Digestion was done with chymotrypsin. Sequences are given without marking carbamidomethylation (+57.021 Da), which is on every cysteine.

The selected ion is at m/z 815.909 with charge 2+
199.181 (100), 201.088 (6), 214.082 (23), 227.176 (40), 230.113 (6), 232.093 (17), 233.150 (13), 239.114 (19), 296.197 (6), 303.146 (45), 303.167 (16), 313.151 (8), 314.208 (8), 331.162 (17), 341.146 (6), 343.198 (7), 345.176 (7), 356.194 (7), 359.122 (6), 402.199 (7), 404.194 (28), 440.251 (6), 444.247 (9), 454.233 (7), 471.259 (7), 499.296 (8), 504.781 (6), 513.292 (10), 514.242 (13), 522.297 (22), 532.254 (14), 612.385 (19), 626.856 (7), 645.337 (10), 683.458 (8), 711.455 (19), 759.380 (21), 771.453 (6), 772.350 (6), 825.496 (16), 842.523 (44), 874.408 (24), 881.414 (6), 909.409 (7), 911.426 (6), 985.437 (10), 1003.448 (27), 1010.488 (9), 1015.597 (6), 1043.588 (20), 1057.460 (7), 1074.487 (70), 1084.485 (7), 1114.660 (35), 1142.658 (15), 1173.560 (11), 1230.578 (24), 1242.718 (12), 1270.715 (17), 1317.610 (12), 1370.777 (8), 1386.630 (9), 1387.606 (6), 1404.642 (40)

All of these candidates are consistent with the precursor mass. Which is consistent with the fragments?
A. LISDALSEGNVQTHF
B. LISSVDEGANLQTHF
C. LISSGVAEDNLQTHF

C, that is, LISSGVAEDNLQTHF. Count the b and y ions that match: 8 for A, 10 for B and 14 for C.

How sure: 0.99
Fragment matches: 199.18 = a(2), 201.09 = int AE, 214.08 = int SSG-18, 227.18 = b(2), 230.11 = int QT, 232.09 = int SSG, 239.11 = int TH, 296.20 = b(3)-18, 303.15 = y(2), 314.21 = b(3), 331.16 = int SSGV, 343.20 = int LQT, 345.18 = int ISSG, 356.19 = int NLQ, 359.12 = int EDN, 404.19 = y(3), 440.25 = b(5)-18, 514.24 = y(4)-18, 532.25 = y(4), 645.34 = y(5), 759.38 = y(6), 874.41 = y(7), 985.44 = y(8)-18, 1003.45 = y(8), 1057.46 = y(9)-17, 1074.49 = y(9), 1173.56 = y(10), 1230.58 = y(11), 1317.61 = y(12), 1386.63 = y(13)-18, 1387.61 = y(13)-17, 1404.64 = y(13)